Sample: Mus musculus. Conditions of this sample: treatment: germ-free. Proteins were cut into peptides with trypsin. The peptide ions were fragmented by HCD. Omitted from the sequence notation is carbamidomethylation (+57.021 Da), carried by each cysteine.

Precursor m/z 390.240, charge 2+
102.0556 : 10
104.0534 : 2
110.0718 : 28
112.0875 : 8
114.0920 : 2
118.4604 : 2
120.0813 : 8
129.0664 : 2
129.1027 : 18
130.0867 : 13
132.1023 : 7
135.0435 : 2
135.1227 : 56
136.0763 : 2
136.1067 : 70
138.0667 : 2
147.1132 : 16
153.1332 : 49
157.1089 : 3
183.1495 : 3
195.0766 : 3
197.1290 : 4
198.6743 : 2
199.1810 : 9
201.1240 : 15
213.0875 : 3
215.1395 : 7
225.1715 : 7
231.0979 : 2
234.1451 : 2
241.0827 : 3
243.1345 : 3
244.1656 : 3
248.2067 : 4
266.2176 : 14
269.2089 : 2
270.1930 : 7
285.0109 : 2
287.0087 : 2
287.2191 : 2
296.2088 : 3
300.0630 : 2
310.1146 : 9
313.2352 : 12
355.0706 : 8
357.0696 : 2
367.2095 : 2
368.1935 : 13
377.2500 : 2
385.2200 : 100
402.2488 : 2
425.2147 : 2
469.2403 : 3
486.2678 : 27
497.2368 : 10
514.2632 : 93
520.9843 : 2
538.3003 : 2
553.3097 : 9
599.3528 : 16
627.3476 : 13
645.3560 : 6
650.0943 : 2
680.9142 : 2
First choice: TVQGQLK(+6)
Conf.: 0.75
Precursor neutral mass: 778.465 Da
Explained peaks: {"153.1332": "y1", "266.2176": "y2", "201.1240": "b2", "514.2632": "b5", "627.3476": "b6", "135.1227": "y1-18", "136.1067": "y1-17", "248.2067": "y2-18", "377.2500": "y3-17", "368.1935": "b4-18", "497.2368": "b5-17", "486.2678": "a5", "599.3528": "a6"}